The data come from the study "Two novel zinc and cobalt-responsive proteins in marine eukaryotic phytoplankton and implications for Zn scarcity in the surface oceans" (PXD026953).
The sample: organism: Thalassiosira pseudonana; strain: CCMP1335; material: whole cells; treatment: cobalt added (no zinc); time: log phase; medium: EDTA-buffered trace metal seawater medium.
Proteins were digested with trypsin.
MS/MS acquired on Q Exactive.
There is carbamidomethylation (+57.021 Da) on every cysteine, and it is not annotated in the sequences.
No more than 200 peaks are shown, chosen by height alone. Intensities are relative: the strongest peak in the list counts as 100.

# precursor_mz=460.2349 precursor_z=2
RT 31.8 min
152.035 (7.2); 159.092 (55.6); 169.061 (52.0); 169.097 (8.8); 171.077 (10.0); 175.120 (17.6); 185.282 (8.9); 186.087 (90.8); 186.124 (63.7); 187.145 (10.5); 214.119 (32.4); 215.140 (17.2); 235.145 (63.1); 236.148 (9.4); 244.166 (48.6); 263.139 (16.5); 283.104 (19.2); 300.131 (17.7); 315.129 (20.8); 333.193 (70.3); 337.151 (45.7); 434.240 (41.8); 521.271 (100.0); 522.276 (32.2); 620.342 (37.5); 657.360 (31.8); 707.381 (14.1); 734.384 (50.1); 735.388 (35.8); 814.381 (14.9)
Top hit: ANNVSTWK [0.99]
Formula: C40H62N12O13 | Theoretical neutral mass: 918.4559 Da | Explained intensity: 67% | Bond coverage: 5 of 7 | Neutral mass: 918.455 Da
Fragment assignments: 159.092: imm. W | 169.061: b2-NH3 | 186.087: b2 | 186.124: internal-NV-CO | 214.119: internal-NV | 283.104: b3-NH3 | 300.131: b3 | 333.193: y2 | 434.240: y3 | 521.271: y4 | 522.276: y4 13C | 620.342: y5 | 734.384: y6 | 735.388: y6 13C